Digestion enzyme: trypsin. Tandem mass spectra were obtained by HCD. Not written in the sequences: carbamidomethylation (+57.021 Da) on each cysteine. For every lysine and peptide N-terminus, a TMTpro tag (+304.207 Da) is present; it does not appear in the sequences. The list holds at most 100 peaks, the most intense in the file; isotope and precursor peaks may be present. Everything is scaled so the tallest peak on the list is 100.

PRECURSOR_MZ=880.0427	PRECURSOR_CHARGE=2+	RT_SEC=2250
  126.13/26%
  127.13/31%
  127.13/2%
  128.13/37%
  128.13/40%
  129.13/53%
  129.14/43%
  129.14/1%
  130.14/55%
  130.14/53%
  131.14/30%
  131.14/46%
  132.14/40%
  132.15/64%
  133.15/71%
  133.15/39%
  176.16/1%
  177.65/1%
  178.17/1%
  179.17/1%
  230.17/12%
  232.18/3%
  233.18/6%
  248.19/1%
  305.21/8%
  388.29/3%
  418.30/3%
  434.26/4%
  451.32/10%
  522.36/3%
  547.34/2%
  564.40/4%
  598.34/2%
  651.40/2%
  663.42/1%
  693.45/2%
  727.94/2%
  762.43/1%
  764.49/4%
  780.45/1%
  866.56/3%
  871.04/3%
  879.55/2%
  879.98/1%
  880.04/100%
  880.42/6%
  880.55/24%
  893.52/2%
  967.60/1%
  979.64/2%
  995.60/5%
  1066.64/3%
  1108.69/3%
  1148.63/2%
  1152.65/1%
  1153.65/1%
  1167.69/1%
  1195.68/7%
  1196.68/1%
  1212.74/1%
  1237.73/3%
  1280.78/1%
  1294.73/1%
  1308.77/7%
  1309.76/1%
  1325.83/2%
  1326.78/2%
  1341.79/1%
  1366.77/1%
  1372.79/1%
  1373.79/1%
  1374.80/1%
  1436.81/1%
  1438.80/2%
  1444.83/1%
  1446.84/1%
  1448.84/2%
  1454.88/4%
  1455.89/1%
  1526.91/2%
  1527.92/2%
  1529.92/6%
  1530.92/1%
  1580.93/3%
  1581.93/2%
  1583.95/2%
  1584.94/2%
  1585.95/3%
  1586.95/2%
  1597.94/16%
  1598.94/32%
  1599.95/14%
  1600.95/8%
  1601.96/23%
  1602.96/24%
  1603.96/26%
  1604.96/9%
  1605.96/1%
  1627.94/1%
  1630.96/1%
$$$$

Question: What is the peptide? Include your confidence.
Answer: EKEAELK
Posterior probability: 0.98

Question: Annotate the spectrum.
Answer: 126.13: tag reporter; 127.13: tag reporter; 127.13: tag reporter; 128.13: tag reporter; 128.13: tag reporter; 129.13: tag reporter; 129.14: tag reporter; 129.14: tag reporter; 130.14: tag reporter; 130.14: tag reporter; 131.14: tag reporter; 131.14: tag reporter; 132.14: tag reporter; 132.15: tag reporter; 133.15: tag reporter; 133.15: tag reporter; 305.21: whole tag; 434.26: b1; 451.32: y1; 564.40: y2; 598.34: b5^2; 663.42: y6^2; 693.45: y3; 762.43: KEAE internal; 764.49: y4; 866.56: b2; 871.04: parent-18^2; 880.04: parent^2; 880.55: parent^2 iso1; 893.52: y5; 967.60: a3; 995.60: b3; 1066.64: b4; 1167.69: a5; 1195.68: b5; 1196.68: b5 iso1; 1280.78: a6; 1308.77: b6; 1309.76: b6 iso1; 1325.83: y6
Probable second peptide in the scan: LEKEEAK, charge 2, m/z 880.04; its peaks: 522.36: y2; 547.34: b2; 651.40: y3; 979.64: b3; 1108.69: b4; 1212.74: y5; 1237.73: b5; 1341.79: y6